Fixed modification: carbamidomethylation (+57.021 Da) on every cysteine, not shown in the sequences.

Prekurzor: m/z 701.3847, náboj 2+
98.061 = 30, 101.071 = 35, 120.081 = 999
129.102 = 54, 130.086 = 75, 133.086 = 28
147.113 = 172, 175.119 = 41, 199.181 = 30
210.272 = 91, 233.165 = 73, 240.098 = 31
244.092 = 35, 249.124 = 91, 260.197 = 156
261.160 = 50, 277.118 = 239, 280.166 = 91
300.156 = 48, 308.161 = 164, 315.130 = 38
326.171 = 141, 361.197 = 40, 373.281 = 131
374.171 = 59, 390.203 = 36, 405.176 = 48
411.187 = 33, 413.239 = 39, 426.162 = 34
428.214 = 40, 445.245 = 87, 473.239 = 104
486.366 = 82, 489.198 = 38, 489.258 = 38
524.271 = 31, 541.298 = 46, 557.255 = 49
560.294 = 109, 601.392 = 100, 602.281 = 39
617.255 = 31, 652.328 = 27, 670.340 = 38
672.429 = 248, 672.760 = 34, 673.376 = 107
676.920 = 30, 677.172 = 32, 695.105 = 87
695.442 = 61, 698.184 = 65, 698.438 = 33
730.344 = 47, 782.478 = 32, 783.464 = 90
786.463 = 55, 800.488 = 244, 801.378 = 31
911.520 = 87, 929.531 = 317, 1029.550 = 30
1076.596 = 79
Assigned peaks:
Imm-Q 101.071
Imm-F 120.081
y1-H2O 129.102
y1-NH3 130.086
y1 147.113
int. LF-CO 233.165
int. FE-CO 249.124
y2 260.197
int. LF 261.160
int. FE 277.118
int. ADI 300.156
b3-H2O 308.161
int. QAD 315.130
b3 326.171
y3 373.281
int. LFE 390.203
int. FEQ 405.176
int. ADII 413.239
int. QADI 428.214
a4 445.245
b4 473.239
y4 486.366
y5 601.392
b5 602.281
y6 672.429
b6 730.344
y7-H2O 782.478
y7-NH3 783.464
y7 800.488
b7 801.378
y8-H2O 911.520
y8 929.531
y9 1076.596
Putative peptide: (-17.03)-QTLFEQADIILK (confidence 99%)
Monoisotopic mass: 1400.7551 Da
Precursor mass error: -0.2 ppm
Explained intensity: 74%
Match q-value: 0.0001
From protein: NAD(P) transhydrogenase subunit alpha (pntA, P73496)
Order not shown by the fragments: Q1-L3

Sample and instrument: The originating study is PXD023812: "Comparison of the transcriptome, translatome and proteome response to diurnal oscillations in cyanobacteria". Organism: Synechocystis sp. PCC 6803 substr. GT-I. Sample details: strain: PCC 6803 substrain GT-I; material: cells; medium: BG-11; setting: turbidostat photobioreactor, artificial day-night light regime, 7% CO2. Digestion protease: trypsin. Instrument = Q Exactive HF; fragmentation = HCD.